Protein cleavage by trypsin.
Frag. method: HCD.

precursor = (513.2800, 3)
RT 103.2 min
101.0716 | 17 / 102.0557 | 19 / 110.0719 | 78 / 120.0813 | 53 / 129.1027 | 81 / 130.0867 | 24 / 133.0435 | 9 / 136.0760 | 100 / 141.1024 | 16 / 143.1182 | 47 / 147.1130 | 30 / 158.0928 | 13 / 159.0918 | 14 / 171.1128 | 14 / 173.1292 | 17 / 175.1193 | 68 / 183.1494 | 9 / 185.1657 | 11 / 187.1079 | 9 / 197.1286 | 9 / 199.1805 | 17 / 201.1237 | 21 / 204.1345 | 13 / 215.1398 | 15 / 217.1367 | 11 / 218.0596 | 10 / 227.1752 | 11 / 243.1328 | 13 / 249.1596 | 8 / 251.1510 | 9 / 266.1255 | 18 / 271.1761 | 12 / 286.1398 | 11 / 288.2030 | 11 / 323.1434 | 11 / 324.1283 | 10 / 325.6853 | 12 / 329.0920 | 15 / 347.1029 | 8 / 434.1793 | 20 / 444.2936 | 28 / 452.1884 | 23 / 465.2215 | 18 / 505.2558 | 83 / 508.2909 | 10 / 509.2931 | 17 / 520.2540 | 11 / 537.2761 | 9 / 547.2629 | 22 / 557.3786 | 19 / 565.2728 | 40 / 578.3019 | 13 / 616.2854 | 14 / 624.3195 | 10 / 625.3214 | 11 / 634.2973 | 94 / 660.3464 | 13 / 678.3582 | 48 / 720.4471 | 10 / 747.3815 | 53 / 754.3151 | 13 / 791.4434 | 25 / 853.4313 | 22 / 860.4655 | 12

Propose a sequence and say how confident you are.
- EGHQLLLLEGC(+57.02)IR (90%)

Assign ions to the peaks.
175.1193 (y1), 288.2030 (y2), 505.2558 (y4), 634.2973 (y5), 747.3815 (y6), 860.4655 (y7), 324.1283 (b3), 452.1884 (b4), 565.2728 (b5), 678.3582 (b6), 791.4434 (b7), 158.0928 (y1-NH3), 271.1761 (y2-NH3), 616.2854 (y5-H2O), 434.1793 (b4-H2O), 547.2629 (b5-H2O), 660.3464 (b6-H2O), 102.0557 (a1), 537.2761 (a5), 199.1805 (internal-LL-CO), 215.1398 (internal-LE-CO), 218.0596 (internal-GC(+57.02)), 227.1752 (internal-LL), 243.1328 (internal-LE), 266.1255 (internal-HQ), 323.1434 (internal-GHQ), 329.0920 (internal-EGC(+57.02)-H2O), 347.1029 (internal-EGC(+57.02)), 101.0716 (immonium Q), 110.0719 (immonium H), 133.0435 (immonium C(cam))